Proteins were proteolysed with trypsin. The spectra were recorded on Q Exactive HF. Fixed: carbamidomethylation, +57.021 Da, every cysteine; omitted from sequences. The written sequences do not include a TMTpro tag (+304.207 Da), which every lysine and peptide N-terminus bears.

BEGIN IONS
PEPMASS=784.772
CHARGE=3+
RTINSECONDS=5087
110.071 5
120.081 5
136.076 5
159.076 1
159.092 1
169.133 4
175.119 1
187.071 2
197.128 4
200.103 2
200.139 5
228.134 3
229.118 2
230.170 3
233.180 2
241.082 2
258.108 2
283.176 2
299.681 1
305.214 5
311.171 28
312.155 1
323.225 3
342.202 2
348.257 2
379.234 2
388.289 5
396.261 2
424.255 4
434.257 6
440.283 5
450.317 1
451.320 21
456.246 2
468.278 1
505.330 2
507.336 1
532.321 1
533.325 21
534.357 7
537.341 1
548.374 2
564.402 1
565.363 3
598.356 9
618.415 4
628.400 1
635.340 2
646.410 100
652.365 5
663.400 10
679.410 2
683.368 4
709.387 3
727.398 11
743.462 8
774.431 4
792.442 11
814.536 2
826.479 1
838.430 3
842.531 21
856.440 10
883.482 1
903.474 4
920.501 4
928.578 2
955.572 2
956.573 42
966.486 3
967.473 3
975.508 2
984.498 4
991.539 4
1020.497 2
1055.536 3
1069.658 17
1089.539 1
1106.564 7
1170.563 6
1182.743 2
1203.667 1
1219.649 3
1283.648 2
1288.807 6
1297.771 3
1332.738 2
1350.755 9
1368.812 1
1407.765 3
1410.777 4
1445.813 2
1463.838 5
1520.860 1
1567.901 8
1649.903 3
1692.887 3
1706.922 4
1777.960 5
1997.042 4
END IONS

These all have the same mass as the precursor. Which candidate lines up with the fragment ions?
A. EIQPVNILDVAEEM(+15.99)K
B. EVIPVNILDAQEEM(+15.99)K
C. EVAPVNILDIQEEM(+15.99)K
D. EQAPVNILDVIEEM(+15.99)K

Result: B, EVIPVNILDAQEEM(+15.99)K. Matched b and y ion counts: 7 for A, 19 for B, 9 for C and 6 for D.

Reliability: high, 99%
Annotated peaks: {"y1": 451.320, "y2": 598.356, "y2++": 299.681, "y3": 727.398, "y4": 856.440, "y5": 984.498, "y6": 1055.536, "y7": 1170.563, "y8": 1283.648, "b1": 434.257, "b2": 533.325, "b3": 646.410, "b4": 743.462, "b5": 842.531, "b6": 956.573, "b7": 1069.658, "b8": 1182.743, "b9": 1297.771, "b10": 1368.812, "y2-CH4SO": 534.357, "y3-CH4SO": 663.400, "y3-H2O": 709.387, "y4-CH4SO": 792.442, "y4-H2O": 838.430, "y5-CH4SO": 920.501, "y5-H2O": 966.486, "y5-NH3": 967.473, "y6-CH4SO": 991.539, "y7-CH4SO": 1106.564, "y8-CH4SO": 1219.649, "y9-CH4SO": 1332.738, "b3-H2O": 628.400, "a2": 505.330, "a3": 618.415, "a5": 814.536, "a6": 928.578, "internal-DA-CO": 159.076, "internal-PV-CO": 169.133, "internal-DA": 187.071, "internal-PV": 197.128, "internal-AQ": 200.103, "internal-NI-CO": 200.139, "internal-NI": 228.134, "internal-LD": 229.118, "internal-QE": 258.108, "internal-PVN": 311.171, "internal-ILD": 342.202, "internal-IPVN": 424.255, "internal-NILD": 456.246, "internal-PVNIL": 537.341, "internal-PVNILD": 652.365, "tag ion": 305.214}